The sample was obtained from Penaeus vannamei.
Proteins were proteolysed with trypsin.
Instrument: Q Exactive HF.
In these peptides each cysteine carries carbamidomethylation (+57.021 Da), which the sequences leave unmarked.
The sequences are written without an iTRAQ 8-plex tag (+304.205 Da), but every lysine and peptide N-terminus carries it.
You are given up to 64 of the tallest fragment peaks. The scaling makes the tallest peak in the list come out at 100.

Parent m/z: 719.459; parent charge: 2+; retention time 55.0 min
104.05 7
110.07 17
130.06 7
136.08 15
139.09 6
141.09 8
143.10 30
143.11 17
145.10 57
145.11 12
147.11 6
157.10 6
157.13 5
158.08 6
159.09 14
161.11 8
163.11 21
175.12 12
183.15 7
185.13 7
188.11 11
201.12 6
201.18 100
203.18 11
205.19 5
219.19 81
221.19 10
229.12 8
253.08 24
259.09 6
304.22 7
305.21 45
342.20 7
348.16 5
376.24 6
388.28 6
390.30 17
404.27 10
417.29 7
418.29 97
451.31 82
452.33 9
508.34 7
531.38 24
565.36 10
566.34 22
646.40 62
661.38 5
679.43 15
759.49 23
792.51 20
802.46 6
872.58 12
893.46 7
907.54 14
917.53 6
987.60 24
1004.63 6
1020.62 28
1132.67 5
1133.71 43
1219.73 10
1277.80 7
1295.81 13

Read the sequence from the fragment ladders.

Precursor neutral mass is 1436.903 Da (m/z 719.459, charge state 2+).

y ladder, read from the C-terminal end, beginning with water plus a proton (19.018):
y1 451.31: +432.29 = K(+304.21)
y2 566.34: +115.03 = D
y3 679.43: +113.09 = L/I
y4 792.51: +113.08 = L/I
y5 907.54: +115.03 = D
y6 1020.62: +113.08 = L/I
MH+ minus the last y ion: 417.29 = L/I with the terminal +304.21

b series, read from the N-terminus, starting from a proton (1.007):
b1 418.29: +417.28 = L/I with the terminal +304.21
b2 531.38: +113.09 = L/I
b3 646.40: +115.02 = D
b4 759.49: +113.09 = L/I
b5 872.58: +113.09 = L/I
b6 987.60: +115.02 = D
Spacing between the final b ion and MH+ minus water: 432.30 = K(+304.21)

The matched sequence, ILDLLDK, has a theoretical mass of 1436.906 Da. The ladders do not distinguish L from I.

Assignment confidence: 0.98
Annotation:
451.31,y1
566.34,y2
679.43,y3
792.51,y4
907.54,y5
1020.62,y6
418.29,b1
531.38,b2
646.40,b3
759.49,b4
872.58,b5
987.60,b6
390.30,a1
342.20,LDL internal
305.21,intact tag